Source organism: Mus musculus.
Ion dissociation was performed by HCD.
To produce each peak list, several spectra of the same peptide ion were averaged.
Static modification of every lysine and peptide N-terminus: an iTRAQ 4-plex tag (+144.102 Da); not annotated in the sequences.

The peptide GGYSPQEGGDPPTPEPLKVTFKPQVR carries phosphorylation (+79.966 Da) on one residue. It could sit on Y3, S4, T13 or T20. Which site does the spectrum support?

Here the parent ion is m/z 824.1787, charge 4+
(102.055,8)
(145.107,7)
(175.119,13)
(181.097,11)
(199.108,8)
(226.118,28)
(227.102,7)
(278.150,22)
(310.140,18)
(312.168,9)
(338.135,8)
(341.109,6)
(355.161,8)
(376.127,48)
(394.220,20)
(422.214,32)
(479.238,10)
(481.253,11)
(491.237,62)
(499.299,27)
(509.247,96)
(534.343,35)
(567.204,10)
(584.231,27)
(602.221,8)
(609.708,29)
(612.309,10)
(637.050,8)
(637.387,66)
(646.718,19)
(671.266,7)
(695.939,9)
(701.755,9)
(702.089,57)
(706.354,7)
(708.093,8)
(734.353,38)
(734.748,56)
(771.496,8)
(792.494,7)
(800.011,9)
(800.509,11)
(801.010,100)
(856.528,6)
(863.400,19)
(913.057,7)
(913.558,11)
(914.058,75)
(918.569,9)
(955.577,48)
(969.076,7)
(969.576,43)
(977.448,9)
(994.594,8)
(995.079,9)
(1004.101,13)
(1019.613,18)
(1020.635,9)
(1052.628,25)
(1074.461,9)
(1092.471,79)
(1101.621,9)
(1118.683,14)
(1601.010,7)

Site: T13. Peptide: GGYSPQEGGDPPT[+79.9663]PEPLKVTFKPQVR. For y11+++ at 534.343, y11++ at 801.010 and y13++ at 914.058, T13 gives a match and placement on T20 gives none. Ion(s) b4 at 509.247, y16+++ at 734.748 and b10 at 1092.471: match for T13, no match for S4. ion(s): b4 at 509.247, y16+++ at 734.748 and b10 at 1092.471 | fits: T13 | does not fit: Y3.

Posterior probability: 99%
Fragment matches:
102.055  Imm-E
145.107  intact tag
175.119  y1
199.108  int(PE-CO)
226.118  int(PQ)
227.102  int(PE)
310.140  int(DPP)
355.161  int(PQE)
376.127  int(PPT[+79.9663])
394.220  a3
422.214  b3
481.253  a4
491.237  b4-H2O
499.299  y4
509.247  b4
534.343  y11+++
584.231  int(PQEGGD)
602.221  int(PPT[+79.9663]PE)
609.708  y13+++
695.939  y9++
706.354  a6
734.353  b6
734.748  y16+++
771.496  y5
792.494  y11-NH3++
801.010  y11++
856.528  y12-H2O++
863.400  b7
914.058  y13++
918.569  y6
955.577  y14-H3PO4++
977.448  b9
1004.101  y15-H3PO4++
1019.613  y7
1052.628  y16-H3PO4++
1074.461  b10-H2O
1092.471  b10
1101.621  y16++
1118.683  y8
1601.010  y11